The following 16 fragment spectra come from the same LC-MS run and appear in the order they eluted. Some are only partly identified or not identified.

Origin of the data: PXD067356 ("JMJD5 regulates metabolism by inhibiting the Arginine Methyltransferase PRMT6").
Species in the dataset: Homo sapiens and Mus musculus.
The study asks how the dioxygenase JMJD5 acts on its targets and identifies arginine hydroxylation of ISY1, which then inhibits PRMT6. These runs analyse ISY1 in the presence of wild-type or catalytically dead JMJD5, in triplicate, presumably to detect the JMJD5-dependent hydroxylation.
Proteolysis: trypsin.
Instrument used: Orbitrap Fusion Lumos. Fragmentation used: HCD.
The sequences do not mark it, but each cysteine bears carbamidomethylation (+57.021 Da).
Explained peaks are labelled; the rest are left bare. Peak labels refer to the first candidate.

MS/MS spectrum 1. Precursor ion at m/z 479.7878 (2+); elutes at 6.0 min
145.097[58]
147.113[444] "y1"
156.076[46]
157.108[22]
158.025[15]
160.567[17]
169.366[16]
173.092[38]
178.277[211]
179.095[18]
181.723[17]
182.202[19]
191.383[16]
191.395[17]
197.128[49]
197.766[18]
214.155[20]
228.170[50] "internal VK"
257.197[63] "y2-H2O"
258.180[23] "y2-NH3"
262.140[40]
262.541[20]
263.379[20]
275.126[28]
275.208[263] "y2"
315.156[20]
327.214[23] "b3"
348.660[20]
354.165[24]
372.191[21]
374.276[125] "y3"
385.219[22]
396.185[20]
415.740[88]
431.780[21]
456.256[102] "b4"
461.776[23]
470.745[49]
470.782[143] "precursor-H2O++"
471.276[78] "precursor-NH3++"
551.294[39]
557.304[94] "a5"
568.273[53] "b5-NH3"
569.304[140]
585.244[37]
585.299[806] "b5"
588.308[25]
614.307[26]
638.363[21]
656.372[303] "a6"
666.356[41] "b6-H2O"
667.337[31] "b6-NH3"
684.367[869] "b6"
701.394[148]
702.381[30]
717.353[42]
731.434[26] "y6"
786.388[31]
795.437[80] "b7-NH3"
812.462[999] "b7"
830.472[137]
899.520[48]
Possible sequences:
#1 RAVEEVKK - secure, 99%
Elemental formula: C41H75N13O13
Bonds covered: 6 of 7
Measured neutral mass: 957.561 Da

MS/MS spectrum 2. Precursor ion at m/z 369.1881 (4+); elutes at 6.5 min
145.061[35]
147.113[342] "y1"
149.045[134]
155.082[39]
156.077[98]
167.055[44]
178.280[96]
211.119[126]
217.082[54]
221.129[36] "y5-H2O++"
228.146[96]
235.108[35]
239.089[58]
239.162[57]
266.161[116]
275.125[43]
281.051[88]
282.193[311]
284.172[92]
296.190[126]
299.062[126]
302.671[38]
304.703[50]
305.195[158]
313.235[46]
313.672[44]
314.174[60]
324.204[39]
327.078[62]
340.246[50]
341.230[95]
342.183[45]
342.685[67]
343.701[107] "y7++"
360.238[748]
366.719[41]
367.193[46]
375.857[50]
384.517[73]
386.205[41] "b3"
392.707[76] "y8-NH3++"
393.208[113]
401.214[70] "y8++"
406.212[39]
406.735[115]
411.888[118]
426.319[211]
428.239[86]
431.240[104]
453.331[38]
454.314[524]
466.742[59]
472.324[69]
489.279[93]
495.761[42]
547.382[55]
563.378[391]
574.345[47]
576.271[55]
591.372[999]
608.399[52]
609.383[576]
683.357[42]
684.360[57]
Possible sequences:
#1 KQEESADARAPSGK - probable, 90%
Elemental formula: C59H100N20O24
Bonds covered: 4 of 13
Organism: Homo sapiens
Measured neutral mass: 1472.723 Da

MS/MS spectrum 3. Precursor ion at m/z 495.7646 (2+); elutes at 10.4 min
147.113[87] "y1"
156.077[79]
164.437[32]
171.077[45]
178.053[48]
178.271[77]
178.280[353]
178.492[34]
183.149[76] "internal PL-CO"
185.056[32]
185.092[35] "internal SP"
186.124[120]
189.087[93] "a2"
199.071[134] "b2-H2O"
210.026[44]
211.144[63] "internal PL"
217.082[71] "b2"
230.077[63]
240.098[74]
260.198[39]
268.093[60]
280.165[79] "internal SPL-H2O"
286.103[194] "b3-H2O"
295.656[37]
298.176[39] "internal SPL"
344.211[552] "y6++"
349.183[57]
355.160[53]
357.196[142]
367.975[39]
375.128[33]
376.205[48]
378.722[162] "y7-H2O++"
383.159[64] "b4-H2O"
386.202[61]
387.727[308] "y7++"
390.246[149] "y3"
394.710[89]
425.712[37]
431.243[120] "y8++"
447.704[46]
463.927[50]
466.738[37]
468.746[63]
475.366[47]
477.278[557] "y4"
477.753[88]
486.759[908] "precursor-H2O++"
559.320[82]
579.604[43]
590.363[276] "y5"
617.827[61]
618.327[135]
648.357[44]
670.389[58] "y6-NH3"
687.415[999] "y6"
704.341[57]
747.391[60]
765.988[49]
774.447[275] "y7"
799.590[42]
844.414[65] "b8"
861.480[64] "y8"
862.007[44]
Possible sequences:
#1 ESSPLSSRK - secure, 99%
Elemental formula: C40H71N13O16
Bonds covered: 7 of 8
Organism: Homo sapiens
Measured neutral mass: 989.515 Da

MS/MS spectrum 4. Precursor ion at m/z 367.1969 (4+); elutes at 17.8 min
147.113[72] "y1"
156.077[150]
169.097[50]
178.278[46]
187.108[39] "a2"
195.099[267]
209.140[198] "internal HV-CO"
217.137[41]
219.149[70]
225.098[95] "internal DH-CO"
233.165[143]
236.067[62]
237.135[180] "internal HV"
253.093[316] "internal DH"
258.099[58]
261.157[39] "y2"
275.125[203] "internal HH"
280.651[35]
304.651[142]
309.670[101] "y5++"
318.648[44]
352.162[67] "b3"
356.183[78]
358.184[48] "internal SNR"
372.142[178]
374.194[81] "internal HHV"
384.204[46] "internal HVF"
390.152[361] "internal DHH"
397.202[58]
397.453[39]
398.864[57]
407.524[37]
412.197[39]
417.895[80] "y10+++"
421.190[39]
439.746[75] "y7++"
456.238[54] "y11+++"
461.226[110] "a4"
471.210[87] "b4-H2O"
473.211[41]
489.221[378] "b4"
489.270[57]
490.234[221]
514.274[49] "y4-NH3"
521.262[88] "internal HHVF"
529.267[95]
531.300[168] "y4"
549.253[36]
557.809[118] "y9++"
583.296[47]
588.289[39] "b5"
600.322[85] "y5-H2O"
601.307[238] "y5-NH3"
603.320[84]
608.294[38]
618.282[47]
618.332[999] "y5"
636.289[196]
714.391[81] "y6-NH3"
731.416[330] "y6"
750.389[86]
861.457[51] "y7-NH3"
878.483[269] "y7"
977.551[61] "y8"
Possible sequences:
#1 VDHHVFISNRNK - secure, 99%
Elemental formula: C64H100N22O18
Bonds covered: 10 of 11
Organism: Homo sapiens
Measured neutral mass: 1464.758 Da

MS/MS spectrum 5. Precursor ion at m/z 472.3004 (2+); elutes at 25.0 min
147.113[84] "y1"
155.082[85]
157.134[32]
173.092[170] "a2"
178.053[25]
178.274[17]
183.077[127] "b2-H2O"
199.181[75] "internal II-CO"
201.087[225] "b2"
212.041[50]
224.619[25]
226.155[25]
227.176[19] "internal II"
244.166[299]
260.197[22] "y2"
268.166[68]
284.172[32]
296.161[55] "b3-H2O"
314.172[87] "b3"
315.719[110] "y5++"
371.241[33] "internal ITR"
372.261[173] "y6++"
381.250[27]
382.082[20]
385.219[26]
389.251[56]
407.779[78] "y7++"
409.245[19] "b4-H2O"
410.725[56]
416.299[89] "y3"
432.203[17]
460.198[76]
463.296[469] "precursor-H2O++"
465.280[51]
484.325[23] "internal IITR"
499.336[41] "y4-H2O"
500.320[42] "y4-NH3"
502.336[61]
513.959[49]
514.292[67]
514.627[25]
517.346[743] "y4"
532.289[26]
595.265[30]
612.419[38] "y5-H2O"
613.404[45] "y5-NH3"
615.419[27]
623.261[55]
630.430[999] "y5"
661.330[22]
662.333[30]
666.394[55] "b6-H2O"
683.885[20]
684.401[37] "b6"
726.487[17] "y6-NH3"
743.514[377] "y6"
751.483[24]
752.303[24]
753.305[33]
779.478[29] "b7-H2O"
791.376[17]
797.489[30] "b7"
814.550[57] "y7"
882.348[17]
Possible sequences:
#1 EAIITRIK - secure, 99%
Elemental formula: C42H78N12O12
Bonds covered: 7 of 7
Organism: Homo sapiens
Measured neutral mass: 942.586 Da

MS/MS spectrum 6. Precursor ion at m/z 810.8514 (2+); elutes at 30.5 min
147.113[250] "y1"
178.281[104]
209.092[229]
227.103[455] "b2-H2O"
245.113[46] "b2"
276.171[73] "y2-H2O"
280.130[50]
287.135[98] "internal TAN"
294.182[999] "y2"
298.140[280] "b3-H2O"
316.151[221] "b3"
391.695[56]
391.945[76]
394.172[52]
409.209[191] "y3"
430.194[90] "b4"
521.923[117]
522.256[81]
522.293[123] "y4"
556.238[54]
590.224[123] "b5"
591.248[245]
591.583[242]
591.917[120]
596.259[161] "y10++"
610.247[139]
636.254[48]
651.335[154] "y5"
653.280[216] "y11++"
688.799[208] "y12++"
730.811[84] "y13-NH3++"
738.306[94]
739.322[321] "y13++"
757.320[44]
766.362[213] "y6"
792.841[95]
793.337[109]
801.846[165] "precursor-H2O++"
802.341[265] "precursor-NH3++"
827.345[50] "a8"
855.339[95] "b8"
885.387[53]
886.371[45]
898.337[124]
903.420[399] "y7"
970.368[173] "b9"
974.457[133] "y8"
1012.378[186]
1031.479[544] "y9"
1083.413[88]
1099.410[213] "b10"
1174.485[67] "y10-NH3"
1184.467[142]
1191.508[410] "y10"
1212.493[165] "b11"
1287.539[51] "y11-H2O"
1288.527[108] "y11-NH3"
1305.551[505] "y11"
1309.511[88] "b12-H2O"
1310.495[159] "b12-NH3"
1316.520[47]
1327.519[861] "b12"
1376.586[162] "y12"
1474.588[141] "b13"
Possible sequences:
#1 [Acetyl]-TTANCGAHDELDFK - secure, 99%
Elemental formula: C67H101N19O26S
Bonds covered: 13 of 13
Measured neutral mass: 1619.688 Da

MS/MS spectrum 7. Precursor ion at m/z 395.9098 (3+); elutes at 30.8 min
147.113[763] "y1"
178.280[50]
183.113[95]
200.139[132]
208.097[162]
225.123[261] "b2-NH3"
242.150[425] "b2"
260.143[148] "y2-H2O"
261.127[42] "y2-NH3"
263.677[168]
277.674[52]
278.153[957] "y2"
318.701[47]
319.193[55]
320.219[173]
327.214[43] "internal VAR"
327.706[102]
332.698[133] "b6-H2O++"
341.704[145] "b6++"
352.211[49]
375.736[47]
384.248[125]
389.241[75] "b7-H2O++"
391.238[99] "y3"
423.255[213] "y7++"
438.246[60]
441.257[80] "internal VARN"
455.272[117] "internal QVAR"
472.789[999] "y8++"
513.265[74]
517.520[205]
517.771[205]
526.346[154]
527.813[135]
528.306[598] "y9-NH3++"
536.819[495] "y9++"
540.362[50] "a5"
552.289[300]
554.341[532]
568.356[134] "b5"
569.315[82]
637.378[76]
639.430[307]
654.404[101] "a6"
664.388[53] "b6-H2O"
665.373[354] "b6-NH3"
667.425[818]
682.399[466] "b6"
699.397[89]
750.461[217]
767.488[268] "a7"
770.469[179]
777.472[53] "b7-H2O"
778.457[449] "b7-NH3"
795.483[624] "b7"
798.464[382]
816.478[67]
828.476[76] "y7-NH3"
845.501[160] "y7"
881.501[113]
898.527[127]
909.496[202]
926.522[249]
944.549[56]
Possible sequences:
#1 LQVARNLIMK - secure, 99%
Elemental formula: C52H96N16O13S
Bonds covered: 8 of 9
Measured neutral mass: 1184.708 Da

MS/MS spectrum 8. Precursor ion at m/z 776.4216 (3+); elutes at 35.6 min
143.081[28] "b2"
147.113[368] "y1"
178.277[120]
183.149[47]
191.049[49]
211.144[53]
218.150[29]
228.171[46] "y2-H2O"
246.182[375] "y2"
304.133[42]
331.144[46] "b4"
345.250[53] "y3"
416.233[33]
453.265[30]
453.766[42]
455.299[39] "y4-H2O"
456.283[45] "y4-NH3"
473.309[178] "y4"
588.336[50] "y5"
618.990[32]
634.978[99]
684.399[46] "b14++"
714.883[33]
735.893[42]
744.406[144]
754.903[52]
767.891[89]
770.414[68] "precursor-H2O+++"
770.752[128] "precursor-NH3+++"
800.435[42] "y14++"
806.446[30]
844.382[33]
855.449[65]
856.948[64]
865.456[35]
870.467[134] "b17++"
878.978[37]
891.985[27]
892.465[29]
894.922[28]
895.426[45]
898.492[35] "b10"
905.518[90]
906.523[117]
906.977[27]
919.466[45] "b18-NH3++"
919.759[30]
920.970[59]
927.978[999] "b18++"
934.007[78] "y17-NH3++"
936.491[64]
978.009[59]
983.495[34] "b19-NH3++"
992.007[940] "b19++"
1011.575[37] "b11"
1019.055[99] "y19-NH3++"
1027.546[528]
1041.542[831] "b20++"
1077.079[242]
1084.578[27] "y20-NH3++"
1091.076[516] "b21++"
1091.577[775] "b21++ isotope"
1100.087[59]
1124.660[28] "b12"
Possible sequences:
#1 AAMGLGARGLLLSRENEDQVVK - secure, 99%
Elemental formula: C98H171N31O32S
Bonds covered: 12 of 21
Organism: Homo sapiens
Measured neutral mass: 2326.243 Da

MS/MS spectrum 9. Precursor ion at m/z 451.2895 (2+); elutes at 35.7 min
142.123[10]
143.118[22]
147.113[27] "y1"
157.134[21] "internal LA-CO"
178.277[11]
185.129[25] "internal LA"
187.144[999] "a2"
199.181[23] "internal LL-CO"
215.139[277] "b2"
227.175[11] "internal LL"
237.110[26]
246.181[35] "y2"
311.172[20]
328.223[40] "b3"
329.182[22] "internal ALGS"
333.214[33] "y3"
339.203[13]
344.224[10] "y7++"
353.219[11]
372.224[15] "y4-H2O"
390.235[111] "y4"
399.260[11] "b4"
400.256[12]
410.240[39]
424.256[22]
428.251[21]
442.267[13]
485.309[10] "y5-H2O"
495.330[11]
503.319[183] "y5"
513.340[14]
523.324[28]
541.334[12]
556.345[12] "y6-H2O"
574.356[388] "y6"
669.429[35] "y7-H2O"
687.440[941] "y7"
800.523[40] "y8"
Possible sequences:
#1 TLLALGSVK - secure, 99%
Elemental formula: C41H76N10O12
Bonds covered: 8 of 8
Organism: Homo sapiens
Measured neutral mass: 900.564 Da

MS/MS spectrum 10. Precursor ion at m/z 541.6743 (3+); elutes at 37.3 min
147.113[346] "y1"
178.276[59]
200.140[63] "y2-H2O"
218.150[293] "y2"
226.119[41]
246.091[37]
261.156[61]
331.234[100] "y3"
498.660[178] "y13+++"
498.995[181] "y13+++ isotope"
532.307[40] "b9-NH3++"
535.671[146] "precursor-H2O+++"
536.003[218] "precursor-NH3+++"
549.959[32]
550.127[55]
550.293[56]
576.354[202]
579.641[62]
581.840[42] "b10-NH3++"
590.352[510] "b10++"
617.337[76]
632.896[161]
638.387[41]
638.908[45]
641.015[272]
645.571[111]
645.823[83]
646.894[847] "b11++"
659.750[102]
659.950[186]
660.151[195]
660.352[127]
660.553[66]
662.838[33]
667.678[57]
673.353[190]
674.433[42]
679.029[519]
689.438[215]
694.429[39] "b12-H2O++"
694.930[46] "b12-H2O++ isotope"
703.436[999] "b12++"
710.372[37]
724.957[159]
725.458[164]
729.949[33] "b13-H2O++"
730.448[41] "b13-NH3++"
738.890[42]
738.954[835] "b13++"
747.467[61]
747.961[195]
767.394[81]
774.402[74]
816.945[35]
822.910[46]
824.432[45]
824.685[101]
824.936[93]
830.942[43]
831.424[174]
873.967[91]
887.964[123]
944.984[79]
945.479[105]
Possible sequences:
#1 EARLIRNLNVILAK - probable, 90%
Elemental formula: C72H131N23O19
Bonds covered: 5 of 13
Organism: Homo sapiens
Measured neutral mass: 1622.001 Da

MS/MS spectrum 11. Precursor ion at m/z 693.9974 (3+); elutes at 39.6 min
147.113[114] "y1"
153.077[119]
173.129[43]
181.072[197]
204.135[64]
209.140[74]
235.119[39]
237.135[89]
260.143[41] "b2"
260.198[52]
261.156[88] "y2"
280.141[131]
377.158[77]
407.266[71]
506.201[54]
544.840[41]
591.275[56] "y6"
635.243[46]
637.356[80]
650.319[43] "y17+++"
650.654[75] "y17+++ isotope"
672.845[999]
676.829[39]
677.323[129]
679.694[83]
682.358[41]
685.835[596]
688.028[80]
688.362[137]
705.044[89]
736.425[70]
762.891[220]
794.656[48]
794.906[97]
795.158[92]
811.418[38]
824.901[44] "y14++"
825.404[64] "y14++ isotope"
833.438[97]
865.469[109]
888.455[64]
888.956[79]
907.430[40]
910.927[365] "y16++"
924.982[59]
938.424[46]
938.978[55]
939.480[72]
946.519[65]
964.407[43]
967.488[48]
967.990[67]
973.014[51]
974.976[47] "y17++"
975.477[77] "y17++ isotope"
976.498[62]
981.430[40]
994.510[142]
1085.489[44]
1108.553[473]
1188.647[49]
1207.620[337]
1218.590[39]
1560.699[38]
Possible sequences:
#1 MKGDYFRYLSEVASGDNK - probable, 90%
Elemental formula: C91H138N24O30S
Bonds covered: 6 of 17
Organism: Homo sapiens
Measured neutral mass: 2078.970 Da

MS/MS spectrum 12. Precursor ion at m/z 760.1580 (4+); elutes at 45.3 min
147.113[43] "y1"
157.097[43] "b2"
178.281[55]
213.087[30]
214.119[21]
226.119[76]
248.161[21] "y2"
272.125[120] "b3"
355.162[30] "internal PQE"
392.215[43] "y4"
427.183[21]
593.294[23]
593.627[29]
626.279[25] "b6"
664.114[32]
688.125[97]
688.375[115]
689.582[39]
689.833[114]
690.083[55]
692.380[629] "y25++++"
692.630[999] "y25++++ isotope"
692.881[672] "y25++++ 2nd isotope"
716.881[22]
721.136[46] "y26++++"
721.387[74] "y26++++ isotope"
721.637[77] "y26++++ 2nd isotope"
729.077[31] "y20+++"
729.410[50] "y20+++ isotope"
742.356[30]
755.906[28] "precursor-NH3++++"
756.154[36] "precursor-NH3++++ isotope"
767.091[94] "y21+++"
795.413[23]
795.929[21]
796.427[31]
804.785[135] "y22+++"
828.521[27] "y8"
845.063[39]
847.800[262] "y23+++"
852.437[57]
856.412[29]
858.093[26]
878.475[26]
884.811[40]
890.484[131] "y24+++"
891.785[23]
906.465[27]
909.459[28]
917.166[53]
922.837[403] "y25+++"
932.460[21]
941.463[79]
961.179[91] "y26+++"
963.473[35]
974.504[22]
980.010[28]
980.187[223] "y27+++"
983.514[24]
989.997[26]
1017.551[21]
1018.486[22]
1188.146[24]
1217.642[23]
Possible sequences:
#1 VGDPQELNGITRALCATRQEPLLIGSTK - probable, 90%
Elemental formula: C129H221N39O43S
Bonds covered: 12 of 27
Organism: Homo sapiens
Measured neutral mass: 3036.603 Da

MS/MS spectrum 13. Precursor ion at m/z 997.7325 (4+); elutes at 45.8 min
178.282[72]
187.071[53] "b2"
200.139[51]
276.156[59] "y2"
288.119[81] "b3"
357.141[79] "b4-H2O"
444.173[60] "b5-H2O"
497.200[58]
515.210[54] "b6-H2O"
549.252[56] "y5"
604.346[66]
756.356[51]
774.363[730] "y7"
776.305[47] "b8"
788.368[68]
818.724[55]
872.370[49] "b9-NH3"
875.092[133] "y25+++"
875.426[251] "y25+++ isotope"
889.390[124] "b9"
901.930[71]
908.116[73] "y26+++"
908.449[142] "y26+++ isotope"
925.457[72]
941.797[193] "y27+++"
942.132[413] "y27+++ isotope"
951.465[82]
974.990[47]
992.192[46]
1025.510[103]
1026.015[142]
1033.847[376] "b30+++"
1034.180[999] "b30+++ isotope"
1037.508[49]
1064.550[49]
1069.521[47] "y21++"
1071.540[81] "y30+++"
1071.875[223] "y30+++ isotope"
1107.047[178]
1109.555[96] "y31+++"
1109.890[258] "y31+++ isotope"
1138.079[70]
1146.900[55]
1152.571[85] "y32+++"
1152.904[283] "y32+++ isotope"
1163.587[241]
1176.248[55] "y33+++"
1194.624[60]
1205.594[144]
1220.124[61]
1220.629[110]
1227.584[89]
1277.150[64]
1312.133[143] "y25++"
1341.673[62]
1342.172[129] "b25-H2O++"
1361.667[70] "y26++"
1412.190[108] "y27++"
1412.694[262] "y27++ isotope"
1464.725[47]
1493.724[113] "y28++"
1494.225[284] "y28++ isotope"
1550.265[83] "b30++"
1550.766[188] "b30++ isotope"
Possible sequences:
#1 ADTSSAENILYTVGLWEAPRQGGRQAQAAGDPQGSEEK - probable, 90%
Elemental formula: C168H263N51O62
Bonds covered: 16 of 37
Organism: Homo sapiens
Measured neutral mass: 3986.901 Da

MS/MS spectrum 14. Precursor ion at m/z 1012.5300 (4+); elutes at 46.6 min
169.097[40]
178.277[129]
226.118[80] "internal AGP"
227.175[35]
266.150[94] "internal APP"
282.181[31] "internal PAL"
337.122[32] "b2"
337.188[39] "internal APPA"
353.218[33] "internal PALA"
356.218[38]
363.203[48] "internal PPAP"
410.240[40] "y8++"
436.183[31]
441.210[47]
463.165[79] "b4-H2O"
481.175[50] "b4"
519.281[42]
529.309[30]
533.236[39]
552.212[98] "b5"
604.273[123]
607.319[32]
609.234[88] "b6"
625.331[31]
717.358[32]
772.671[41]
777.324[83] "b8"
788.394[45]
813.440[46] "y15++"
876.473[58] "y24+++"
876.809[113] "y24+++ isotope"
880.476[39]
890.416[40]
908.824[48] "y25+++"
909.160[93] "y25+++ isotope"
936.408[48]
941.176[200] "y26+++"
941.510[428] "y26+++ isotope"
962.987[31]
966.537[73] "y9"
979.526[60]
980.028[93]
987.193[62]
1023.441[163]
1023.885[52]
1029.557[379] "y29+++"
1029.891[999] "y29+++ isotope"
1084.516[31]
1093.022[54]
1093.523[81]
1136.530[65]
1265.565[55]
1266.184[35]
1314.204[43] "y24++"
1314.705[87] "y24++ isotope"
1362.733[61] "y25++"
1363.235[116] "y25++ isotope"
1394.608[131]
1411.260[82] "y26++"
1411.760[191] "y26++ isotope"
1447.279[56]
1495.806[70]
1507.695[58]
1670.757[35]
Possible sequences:
#1 [Acetyl]-MYSGAGPALAPPAPPPPIQGYAFKPPPRPDFGTSGRTIK - probable, 90%
Elemental formula: C188H284N48O50S
Bonds covered: 12 of 38
Organism: Homo sapiens
Measured neutral mass: 4046.091 Da
Likely co-fragmented peptide: LLEYIEEISCASDQVEK, charge 2, m/z 1013.49; its peaks: 227.18 (b2) | 356.22 (b3) | 519.28 (b4) | 936.41 (y8) | 1023.44 (y9) | 1136.53 (y10) | 1265.57 (y11) | 1394.61 (y12) | 1507.70 (y13) | 1670.76 (y14)

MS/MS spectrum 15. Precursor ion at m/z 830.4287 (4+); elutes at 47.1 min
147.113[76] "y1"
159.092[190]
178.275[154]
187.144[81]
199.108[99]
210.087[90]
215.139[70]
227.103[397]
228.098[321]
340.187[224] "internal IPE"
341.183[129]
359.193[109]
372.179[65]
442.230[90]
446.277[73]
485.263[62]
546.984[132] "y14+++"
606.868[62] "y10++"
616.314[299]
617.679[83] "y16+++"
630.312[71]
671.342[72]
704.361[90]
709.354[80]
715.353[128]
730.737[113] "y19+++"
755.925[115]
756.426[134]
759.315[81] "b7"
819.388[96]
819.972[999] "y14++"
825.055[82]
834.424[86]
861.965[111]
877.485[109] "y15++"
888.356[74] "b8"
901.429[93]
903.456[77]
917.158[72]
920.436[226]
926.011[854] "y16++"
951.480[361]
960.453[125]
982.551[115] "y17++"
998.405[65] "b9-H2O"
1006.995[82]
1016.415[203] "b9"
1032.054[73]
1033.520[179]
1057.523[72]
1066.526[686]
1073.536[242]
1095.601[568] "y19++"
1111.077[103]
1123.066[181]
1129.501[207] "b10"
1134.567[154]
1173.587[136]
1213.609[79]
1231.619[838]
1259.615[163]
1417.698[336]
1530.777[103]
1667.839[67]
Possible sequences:
#1 VTEDGEQEQIPELPDPSLEMGILPREIRK - probable, 90%
Elemental formula: C143H236N38O50S
Bonds covered: 10 of 28
Organism: Homo sapiens
Measured neutral mass: 3317.686 Da

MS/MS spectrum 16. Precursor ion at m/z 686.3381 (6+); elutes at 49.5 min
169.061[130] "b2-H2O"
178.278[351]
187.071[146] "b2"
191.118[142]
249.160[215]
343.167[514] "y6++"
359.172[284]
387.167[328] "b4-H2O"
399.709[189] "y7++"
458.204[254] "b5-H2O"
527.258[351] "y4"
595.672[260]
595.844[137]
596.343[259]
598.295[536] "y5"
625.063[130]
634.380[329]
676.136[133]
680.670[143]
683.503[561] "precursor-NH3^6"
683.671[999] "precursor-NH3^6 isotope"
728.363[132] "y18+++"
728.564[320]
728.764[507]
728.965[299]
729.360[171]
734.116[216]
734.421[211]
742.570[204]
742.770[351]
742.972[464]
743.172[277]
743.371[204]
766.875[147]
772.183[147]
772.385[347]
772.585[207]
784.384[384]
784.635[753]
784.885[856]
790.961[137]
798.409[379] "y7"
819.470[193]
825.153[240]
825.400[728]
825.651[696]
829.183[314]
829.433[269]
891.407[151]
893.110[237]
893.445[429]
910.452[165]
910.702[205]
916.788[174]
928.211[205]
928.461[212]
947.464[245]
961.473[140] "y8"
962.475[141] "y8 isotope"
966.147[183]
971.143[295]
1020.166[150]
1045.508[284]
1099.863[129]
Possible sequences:
#1 EGAFAYVHHLTLYDLEARGFVRPFCMAYISADQHK - uncertain, 60%
Measured neutral mass: 4111.985 Da